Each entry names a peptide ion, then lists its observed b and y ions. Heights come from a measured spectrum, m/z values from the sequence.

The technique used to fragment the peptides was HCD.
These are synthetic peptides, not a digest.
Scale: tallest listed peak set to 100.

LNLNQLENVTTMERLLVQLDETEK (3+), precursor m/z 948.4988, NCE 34
147.113 26 y1
228.134 100 b2
276.155 12 y2
341.218 16 b3
377.203 14 y3
506.246 23 y4
621.273 19 y5
852.945 13 y14^2+
862.415 17 y7
903.469 26 y15^2+
953.004 11 y16^2+
961.484 17 y8
1010.025 20 y17^2+
1074.546 67 y18^2+
1131.088 40 y19^2+
1252.139 18 y21^2+
1308.681 16 y22^2+

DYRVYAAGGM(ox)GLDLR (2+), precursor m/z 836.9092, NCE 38
175.119 18 y1
279.098 6 b2
288.203 100 y2
403.230 2 y3
435.199 7 b3
534.267 2 b4
573.336 5 y5
697.330 1 b5
768.367 3 b6
779.396 3 y14^2+
834.414 1 y8
839.405 3 b7
896.426 1 b8
953.448 3 b9
976.488 1 y10
1238.620 1 y12
1385.615 2 b13

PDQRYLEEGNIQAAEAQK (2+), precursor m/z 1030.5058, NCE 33
147.113 13 y1
275.171 21 y2
346.208 43 y3
475.251 26 y4
497.247 10 b4
546.288 30 y5
601.775 23 b10^2+
617.325 27 y6
644.312 7 y12^2+
658.318 13 b11^2+
660.310 3 b5
722.347 29 b12^2+
745.384 16 y7
757.865 25 b13^2+
773.394 12 b6
793.384 9 b14^2+
857.905 7 b15^2+
893.424 3 b16^2+
902.437 25 b7
924.466 100 y16^2+
1029.532 11 y10
1031.479 23 b8
1088.501 3 b9
1158.575 7 y11
1202.544 16 b10
1287.618 21 y12
1315.628 21 b11
1443.686 18 b12
1514.723 8 b13
1585.760 8 b14
1714.803 11 b15

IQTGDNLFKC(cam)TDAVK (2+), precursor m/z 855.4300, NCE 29
147.113 44 y1
242.150 76 b2
246.181 24 y2
317.218 29 y3
343.198 17 b3
432.245 7 y4
515.246 5 b5
533.293 15 y5
598.311 14 y10^2+
629.289 9 b6
684.335 14 y12^2+
693.324 40 y6
697.324 14 b12^2+
732.843 9 b13^2+
734.859 100 y13^2+
742.373 10 b7
782.377 4 b14^2+
798.888 32 y14^2+
821.419 41 y7
889.441 10 b8
968.487 48 y8
1081.571 19 y9
1177.567 5 b10
1195.614 27 y10
1310.641 11 y11
1367.662 34 y12
1393.642 13 b12
1464.679 10 b13
1468.710 89 y13
1563.747 9 b14

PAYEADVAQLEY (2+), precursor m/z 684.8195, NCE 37
169.097 20 b2
182.081 49 y1
311.124 3 y2
332.160 20 b3
424.208 2 y3
461.203 30 b4
532.240 25 b5
647.267 100 b6
746.336 36 b7
817.373 19 b8
945.431 10 b9

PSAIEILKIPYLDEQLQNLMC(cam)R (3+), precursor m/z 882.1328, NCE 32
175.119 21 y1
185.092 28 b2
256.129 84 b3
335.150 29 y2
369.213 45 b4
466.190 39 y3
498.256 60 b5
579.274 26 y4
611.340 62 b6
613.363 15 b11^2+
693.317 68 y5
724.424 40 b7
727.419 10 b13^2+
821.376 100 y6
840.398 36 y13^2+
852.519 31 b8
855.969 12 b15^2+
934.460 79 y7
960.987 11 y15^2+
965.603 60 b9
1062.518 36 y8
1138.593 11 y18^2+
1191.561 25 y9
1306.588 46 y10
1419.672 18 y11
1582.735 10 y12
1679.788 64 y13